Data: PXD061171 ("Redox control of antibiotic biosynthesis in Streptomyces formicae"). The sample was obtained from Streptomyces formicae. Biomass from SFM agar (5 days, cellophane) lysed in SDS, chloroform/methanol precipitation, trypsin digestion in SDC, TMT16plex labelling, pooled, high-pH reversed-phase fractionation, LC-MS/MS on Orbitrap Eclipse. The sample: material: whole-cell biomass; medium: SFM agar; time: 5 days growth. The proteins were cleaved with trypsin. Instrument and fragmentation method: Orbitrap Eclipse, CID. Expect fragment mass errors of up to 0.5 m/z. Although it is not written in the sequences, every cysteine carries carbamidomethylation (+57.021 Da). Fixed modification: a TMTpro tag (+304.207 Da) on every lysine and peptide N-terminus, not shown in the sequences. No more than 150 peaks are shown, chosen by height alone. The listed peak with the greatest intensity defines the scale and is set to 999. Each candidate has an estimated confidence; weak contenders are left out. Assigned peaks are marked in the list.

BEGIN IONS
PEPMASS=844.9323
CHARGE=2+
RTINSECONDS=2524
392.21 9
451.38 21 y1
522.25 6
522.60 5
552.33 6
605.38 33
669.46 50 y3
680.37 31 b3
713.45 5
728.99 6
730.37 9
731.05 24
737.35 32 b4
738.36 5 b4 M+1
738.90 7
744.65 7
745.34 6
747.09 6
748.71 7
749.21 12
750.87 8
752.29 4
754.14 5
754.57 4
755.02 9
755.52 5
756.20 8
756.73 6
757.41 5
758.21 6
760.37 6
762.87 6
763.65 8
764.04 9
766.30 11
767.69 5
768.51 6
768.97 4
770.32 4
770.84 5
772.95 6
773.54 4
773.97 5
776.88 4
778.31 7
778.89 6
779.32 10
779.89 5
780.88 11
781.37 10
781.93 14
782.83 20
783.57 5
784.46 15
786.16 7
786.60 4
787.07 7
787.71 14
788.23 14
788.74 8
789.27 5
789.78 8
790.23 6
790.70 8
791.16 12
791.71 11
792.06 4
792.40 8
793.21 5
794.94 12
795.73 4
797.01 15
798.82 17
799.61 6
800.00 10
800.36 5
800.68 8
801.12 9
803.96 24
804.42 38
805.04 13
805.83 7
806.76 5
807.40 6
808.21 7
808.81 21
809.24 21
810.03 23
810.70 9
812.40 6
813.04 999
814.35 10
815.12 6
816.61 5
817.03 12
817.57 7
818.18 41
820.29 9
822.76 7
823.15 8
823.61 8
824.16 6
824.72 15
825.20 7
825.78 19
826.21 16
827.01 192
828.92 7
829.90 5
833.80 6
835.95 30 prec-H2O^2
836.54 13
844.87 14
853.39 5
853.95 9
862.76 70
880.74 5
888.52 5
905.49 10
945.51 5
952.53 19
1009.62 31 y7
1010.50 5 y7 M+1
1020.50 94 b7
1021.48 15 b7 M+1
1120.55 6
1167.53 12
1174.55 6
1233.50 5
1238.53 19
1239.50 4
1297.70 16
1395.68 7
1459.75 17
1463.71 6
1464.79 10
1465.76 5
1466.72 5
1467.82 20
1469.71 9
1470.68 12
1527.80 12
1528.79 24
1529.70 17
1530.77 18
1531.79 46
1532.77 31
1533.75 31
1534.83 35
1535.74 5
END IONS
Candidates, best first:
* SCQGPADM(+15.99)AK [fairly high, 90%]
Molecular formula: C57[13C]14H119N15[15N]4O23S2
Calculated mass: 1687.8519 Da
Share of listed intensity explained: 10%
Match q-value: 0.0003
Source protein: Alkaline phosphatase (KY5_4199c, A0A291QCJ4)
Location: 175-184
Organism: Streptomyces formicae
Observed mass: 1687.850 Da
Order not shown by the fragments: S1-Q3, P5-D7, M8-A9